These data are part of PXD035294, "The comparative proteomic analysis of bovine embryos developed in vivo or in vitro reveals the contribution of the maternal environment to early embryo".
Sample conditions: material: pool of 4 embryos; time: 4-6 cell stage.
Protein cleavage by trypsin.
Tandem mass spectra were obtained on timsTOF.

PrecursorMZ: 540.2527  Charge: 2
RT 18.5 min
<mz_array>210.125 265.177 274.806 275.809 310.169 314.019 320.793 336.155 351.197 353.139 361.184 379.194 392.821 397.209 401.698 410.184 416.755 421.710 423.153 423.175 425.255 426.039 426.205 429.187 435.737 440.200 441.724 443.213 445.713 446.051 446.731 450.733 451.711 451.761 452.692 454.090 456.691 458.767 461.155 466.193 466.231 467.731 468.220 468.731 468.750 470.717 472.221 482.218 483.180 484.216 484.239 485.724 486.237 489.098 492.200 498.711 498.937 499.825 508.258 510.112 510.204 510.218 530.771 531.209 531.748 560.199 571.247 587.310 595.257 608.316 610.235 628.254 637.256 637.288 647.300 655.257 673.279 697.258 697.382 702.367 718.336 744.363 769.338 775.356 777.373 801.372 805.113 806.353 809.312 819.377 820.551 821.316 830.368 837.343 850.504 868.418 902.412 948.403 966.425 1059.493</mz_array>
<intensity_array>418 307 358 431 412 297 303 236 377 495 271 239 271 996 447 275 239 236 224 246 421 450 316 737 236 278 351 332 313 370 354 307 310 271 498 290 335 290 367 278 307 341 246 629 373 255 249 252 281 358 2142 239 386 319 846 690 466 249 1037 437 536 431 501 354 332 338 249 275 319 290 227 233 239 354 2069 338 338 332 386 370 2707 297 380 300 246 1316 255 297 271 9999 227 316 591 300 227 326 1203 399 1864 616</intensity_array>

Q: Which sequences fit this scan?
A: LM[+15.9949]TAYSSYK [99%]

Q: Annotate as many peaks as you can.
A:
int(TAY): 336.16
y3-H2O: 379.19
y3: 397.21
y4-H2O: 466.23
y4: 484.24
precursor-CH4SO++: 508.26
precursor-NH3++: 531.75
y5: 647.30
y6: 718.34
y7-H2O: 801.37
y7: 819.38
y8-H2O: 948.40
y8: 966.43

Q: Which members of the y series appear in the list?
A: y3, y4, y5, y6, y7 and y8.

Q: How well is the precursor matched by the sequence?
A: Referenced to the computed m/z of 540.2575, the error is -8.9 ppm.

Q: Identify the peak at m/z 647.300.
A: The peak at m/z 647.300 is the ion y5, which here means the last 5 residues (YSSYK), charge 1+.